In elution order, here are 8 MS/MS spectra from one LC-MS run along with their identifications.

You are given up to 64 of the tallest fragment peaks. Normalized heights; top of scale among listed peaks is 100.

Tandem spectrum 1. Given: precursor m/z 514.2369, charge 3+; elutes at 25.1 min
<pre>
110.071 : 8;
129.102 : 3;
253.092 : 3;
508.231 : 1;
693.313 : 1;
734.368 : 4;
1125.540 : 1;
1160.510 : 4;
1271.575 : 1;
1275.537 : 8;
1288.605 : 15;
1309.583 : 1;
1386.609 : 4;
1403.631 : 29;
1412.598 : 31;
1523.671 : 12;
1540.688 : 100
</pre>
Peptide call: HDYYLDRDGRCK
Match probability: 0.90
Peaks accounted for: 734.368: y6; 1125.540: y9; 1288.605: y10; 1403.631: y11; 253.092: b2; 129.102: y1-18; 1271.575: y10-17; 1386.609: y11-17; 693.313: y11-18^2+; 508.231: precursor-18^3+; 1540.688: precursor; 110.071: imm(H)

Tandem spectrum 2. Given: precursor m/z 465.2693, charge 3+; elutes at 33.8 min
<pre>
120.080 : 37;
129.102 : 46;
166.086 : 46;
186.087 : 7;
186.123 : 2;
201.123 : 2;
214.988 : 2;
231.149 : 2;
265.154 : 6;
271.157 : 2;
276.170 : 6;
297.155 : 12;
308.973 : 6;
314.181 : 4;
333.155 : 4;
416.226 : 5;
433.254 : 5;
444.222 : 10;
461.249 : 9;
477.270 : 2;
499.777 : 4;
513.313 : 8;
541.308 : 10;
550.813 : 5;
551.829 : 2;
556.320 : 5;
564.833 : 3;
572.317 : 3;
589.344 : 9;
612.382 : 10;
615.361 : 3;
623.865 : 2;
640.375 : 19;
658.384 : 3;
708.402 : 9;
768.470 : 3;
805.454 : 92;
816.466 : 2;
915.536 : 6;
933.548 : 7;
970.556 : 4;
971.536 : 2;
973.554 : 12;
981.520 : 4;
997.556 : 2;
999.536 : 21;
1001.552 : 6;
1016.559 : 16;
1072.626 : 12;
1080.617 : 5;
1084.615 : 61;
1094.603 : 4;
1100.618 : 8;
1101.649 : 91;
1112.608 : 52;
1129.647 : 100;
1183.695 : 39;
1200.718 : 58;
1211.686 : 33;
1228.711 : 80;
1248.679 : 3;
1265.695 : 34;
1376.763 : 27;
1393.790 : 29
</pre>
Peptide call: KGQFKPSRSIVF
Match probability: 0.99
Peaks accounted for: 166.086: y1; 265.154: y2; 708.402: y6; 805.454: y7; 933.548: y8; 1080.617: y9; 1265.695: y11; 186.123: b2; 314.181: b3; 461.249: b4; 589.344: b5; 1016.559: b9; 1129.647: b10; 1228.711: b11; 915.536: y8-18; 1248.679: y11-17; 297.155: b3-17; 444.222: b4-17; 572.317: b5-17; 999.536: b9-17; 499.777: b9-18^2+; 1112.608: b10-17; 556.320: b10-18^2+; 1211.686: b11-17; 433.254: a4; 1101.649: a10; 1200.718: a11; 1393.790: precursor; 186.087: internal-GQ; 201.123: internal-SI; 276.170: internal-FK; 333.155: internal-GQF; 541.308: internal-PSRSI; 640.375: internal-PSRSIV; 120.080: imm(F)

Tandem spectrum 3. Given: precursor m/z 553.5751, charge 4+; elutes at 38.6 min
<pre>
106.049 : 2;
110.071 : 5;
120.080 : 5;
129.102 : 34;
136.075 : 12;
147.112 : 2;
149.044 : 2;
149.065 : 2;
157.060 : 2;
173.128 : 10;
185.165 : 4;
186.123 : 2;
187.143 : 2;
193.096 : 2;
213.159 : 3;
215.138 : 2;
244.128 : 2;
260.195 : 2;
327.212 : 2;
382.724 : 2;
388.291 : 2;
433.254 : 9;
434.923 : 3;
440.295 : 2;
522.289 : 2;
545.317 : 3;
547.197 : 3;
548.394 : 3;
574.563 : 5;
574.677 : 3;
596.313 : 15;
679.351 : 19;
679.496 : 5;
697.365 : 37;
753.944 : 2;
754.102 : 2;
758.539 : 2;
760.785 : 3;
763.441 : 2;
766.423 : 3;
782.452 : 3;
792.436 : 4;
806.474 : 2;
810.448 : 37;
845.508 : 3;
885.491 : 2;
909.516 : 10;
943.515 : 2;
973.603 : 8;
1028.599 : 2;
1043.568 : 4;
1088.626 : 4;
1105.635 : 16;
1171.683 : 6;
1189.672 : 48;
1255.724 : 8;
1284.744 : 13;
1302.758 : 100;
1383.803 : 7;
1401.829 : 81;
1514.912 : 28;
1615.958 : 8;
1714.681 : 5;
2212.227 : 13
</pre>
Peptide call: RYLYTLVITDKEKAEKLK
Match probability: 0.99
Peaks accounted for: 147.112: y1; 260.195: y2; 388.291: y3; 845.508: y7; 973.603: y8; 1088.626: y9; 1189.672: y10; 1302.758: y11; 434.923: y11^3+; 1401.829: y12; 1514.912: y13; 1615.958: y14; 433.254: b3; 596.313: b4; 697.365: b5; 810.448: b6; 909.516: b7; 129.102: y1-18; 1284.744: y11-18; 1383.803: y12-18; 679.351: b5-18; 792.436: b6-18; 1105.635: b9-18; 782.452: a6; 185.165: internal-LV-28; 187.143: internal-TL-28; 213.159: internal-LV; 215.138: internal-TL; 244.128: internal-DK; 136.075: imm(Y)

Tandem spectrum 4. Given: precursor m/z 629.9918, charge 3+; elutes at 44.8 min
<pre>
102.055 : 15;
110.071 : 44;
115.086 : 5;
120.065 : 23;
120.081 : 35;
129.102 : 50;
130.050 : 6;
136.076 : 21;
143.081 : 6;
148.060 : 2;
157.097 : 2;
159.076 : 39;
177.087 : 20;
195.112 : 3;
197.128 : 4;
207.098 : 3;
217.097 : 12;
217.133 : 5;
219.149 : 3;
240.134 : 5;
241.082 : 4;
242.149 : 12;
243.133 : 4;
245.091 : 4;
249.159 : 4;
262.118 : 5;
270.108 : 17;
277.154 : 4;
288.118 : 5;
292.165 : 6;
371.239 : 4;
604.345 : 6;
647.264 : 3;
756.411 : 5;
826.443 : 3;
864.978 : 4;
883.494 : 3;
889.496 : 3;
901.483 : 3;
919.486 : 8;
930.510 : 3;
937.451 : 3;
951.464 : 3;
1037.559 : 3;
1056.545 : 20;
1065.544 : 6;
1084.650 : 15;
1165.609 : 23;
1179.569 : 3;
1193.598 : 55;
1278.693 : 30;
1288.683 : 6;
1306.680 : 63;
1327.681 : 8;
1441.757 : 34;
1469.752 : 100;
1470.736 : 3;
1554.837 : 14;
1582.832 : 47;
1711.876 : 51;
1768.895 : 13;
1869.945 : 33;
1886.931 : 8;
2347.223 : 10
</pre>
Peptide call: AAVYKALSDHHIYLEGT
Match probability: 0.99
Peaks accounted for: 120.065: y1; 177.087: y2; 143.081: b2; 242.149: b3; 604.345: b6; 919.486: b9; 1056.545: b10; 1193.598: b11; 1306.680: b12; 1469.752: b13; 1582.832: b14; 1711.876: b15; 1768.895: b16; 102.055: y1-18; 159.076: y2-18; 288.118: y3-18; 951.464: y8-18; 901.483: b9-18; 1288.683: b12-18; 115.086: a2; 1165.609: a11; 1278.693: a12; 1441.757: a13; 1554.837: a14; 243.133: internal-LE; 249.159: internal-IY-28; 277.154: internal-IY; 292.165: internal-YK; 110.071: imm(H); 136.076: imm(Y)

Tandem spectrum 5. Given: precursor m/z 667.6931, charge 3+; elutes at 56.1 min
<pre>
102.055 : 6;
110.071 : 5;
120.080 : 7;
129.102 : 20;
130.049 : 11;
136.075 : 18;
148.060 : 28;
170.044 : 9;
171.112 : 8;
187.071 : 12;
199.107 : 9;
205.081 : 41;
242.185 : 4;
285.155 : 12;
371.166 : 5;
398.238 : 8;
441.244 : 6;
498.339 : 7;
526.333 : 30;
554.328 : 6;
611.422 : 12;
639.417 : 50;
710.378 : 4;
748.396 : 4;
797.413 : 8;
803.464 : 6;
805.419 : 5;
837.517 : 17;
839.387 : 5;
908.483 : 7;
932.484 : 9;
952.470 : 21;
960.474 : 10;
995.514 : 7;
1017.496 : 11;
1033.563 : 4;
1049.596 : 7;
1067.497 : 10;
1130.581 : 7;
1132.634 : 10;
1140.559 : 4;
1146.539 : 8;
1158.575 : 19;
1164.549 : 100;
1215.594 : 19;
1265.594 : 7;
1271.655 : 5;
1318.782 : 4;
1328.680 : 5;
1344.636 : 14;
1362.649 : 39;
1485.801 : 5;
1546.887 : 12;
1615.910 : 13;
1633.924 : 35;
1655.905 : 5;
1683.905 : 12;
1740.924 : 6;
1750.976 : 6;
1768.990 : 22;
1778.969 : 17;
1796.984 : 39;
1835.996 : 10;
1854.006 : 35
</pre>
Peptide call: IKGQVIPTPDIRIDSYGE
Match probability: 0.99
Peaks accounted for: 148.060: y1; 205.081: y2; 839.387: y7; 952.470: y8; 1067.497: y9; 1164.549: y10; 1265.594: y11; 1362.649: y12; 242.185: b2; 526.333: b5; 639.417: b6; 837.517: b8; 1049.596: b10; 1318.782: b12; 1546.887: b14; 1633.924: b15; 1796.984: b16; 1854.006: b17; 130.049: y1-18; 187.071: y2-18; 1146.539: y10-18; 1344.636: y12-18; 1615.910: b15-18; 1778.969: b16-18; 1835.996: b17-18; 498.339: a5; 611.422: a6; 1768.990: a16; 171.112: internal-PT-28; 199.107: internal-PT; 285.155: internal-GQV; 398.238: internal-GQVI; 710.378: internal-PDIRID; 102.055: imm(E); 136.075: imm(Y)

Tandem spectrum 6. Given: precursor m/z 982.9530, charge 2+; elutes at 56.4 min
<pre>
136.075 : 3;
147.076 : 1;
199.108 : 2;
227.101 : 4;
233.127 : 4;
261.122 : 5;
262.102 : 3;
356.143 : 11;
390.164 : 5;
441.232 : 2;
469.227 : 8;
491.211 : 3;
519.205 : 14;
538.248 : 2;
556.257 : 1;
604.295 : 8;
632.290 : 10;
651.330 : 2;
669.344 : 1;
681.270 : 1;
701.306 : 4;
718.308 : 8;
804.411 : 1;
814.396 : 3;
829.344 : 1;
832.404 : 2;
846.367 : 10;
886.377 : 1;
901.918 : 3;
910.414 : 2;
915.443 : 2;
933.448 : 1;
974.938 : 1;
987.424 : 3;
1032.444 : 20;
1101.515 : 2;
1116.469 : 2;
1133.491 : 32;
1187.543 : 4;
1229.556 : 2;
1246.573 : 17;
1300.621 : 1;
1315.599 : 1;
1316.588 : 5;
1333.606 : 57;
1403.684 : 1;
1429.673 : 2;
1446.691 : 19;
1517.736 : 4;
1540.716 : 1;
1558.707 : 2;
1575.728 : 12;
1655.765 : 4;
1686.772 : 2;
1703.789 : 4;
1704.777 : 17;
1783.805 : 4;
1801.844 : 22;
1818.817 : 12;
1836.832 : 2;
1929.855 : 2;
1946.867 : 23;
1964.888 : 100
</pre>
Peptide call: YPEEISLTWQRNGEDQ
Match probability: 0.99
Peaks accounted for: 147.076: y1; 262.102: y2; 718.308: y6; 846.367: y7; 1032.444: y8; 1133.491: y9; 1246.573: y10; 1333.606: y11; 1446.691: y12; 1575.728: y13; 1704.777: y14; 261.122: b2; 390.164: b3; 519.205: b4; 632.290: b5; 832.404: b7; 933.448: b8; 1403.684: b11; 1517.736: b12; 1703.789: b14; 1818.817: b15; 829.344: y7-17; 1116.469: y9-17; 1229.556: y10-17; 1315.599: y11-18; 1316.588: y11-17; 1429.673: y12-17; 1558.707: y13-17; 1783.805: y15-18; 701.306: b6-18; 814.396: b7-18; 915.443: b8-18; 1101.515: b9-18; 1686.772: b14-17; 233.127: a2; 491.211: a4; 604.295: a5; 804.411: a7; 1964.888: precursor; 199.108: internal-PE-28; 227.101: internal-PE; 356.143: internal-PEE; 469.227: internal-PEEI; 556.257: internal-PEEIS; 669.344: internal-PEEISL; 136.075: imm(Y)

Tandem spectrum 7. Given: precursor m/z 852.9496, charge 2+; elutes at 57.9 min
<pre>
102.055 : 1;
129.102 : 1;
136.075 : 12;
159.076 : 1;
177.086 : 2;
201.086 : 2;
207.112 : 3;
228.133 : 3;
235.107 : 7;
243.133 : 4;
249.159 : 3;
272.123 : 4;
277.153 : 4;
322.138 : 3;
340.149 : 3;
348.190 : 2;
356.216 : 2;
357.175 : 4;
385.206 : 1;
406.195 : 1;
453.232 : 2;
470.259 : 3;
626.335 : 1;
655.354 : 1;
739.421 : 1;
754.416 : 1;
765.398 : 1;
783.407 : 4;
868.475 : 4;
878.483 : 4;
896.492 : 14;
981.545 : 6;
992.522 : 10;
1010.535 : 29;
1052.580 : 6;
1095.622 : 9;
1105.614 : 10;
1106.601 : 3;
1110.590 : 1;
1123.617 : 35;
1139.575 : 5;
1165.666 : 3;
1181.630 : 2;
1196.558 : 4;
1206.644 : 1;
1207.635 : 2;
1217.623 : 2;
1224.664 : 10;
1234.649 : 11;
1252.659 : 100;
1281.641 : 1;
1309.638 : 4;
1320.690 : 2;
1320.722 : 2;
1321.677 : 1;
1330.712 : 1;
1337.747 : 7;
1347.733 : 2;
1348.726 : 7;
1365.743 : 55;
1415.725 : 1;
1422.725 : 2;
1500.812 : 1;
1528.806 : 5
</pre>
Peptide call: EAAINRQINLELYAS
Match probability: 0.99
Peaks accounted for: 177.086: y2; 340.149: y3; 453.232: y4; 1206.644: y10; 1320.690: y11; 201.086: b2; 272.123: b3; 385.206: b4; 655.354: b6; 783.407: b7; 896.492: b8; 1010.535: b9; 1123.617: b10; 1252.659: b11; 1365.743: b12; 1528.806: b13; 159.076: y2-18; 322.138: y3-18; 765.398: b7-18; 878.483: b8-18; 992.522: b9-18; 1105.614: b10-18; 1106.601: b10-17; 1234.649: b11-18; 1347.733: b12-18; 1348.726: b12-17; 102.055: a1; 1095.622: a10; 1224.664: a11; 1337.747: a12; 1500.812: a13; 207.112: internal-YA-28; 228.133: internal-IN; 235.107: internal-YA; 243.133: internal-LE; 249.159: internal-LY-28; 277.153: internal-LY; 348.190: internal-LYA; 356.216: internal-LEL; 357.175: internal-NLE; 406.195: internal-ELY; 470.259: internal-INLE; 136.075: imm(Y)

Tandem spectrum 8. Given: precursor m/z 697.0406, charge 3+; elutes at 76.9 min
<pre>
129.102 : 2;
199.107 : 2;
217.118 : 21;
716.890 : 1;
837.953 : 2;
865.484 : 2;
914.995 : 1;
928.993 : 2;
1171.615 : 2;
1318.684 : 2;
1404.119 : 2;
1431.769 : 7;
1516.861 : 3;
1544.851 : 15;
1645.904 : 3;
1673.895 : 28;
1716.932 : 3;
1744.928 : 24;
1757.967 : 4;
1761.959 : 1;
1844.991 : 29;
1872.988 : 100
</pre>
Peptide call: DRPTFVALRDFLLEAQPT
Match probability: 0.90
Peaks accounted for: 217.118: y2; 1171.615: b10; 1318.684: b11; 1431.769: b12; 1544.851: b13; 1673.895: b14; 1744.928: b15; 1872.988: b16; 199.107: y2-18; 1516.861: a13; 1645.904: a14; 1716.932: a15; 1844.991: a16

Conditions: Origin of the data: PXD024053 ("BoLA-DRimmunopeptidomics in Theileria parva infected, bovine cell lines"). Sample: Bos taurus. Digestion protocol: none (no protease).